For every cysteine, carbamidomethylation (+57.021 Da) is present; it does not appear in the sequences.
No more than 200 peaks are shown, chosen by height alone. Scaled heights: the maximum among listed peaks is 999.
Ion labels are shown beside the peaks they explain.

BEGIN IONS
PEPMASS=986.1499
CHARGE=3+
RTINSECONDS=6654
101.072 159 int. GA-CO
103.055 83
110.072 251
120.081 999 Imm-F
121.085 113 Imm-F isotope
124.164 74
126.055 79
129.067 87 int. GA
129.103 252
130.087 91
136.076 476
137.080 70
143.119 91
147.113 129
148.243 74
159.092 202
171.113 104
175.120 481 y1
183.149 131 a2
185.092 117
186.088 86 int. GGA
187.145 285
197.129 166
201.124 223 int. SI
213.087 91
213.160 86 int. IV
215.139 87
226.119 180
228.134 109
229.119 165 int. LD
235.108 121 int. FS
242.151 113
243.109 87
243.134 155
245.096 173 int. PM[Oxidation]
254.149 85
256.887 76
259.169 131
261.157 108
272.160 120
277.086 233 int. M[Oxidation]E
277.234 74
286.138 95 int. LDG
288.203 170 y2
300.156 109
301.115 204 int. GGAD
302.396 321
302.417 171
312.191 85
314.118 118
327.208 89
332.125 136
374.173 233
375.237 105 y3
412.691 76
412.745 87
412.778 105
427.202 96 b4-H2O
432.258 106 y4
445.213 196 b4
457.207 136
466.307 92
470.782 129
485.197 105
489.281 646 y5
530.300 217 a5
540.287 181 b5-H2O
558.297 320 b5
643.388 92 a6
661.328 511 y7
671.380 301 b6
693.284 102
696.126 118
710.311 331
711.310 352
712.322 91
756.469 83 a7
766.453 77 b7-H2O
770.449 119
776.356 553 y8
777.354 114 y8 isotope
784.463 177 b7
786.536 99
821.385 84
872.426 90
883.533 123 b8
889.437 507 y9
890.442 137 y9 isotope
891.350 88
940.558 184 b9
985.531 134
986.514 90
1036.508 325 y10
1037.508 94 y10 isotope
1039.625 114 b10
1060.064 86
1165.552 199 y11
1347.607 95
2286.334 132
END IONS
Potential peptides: {"LPM[Oxidation]SIIIVGVGGADFSAM[Oxidation]EFLDGDGGSLR": "firm, 99%"}
Modifications: oxidation on M3 and oxidation on M18 | Chemical formula: C129H206N32O43S2 | Theoretical neutral mass: 2955.4358 Da | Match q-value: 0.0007 | Protein's organism: Homo sapiens | Order not shown by the fragments: L1-S4, G11-M18, G23-D24

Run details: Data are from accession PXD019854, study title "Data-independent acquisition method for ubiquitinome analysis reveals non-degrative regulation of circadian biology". Sample origin: Homo sapiens. Recorded for this sample: strain: U2OS; material: cells; treatment: MG132 (proteasome inhibitor); dose: 10 µM; time: 4 h; medium: DMEM with 10% fetal bovine serum; extract: diGly (K-ε-GG) antibody enrichment; fraction: pool P2. The peptides come from proteins digested with trypsin. MS instrument: Q Exactive | fragmentation: HCD.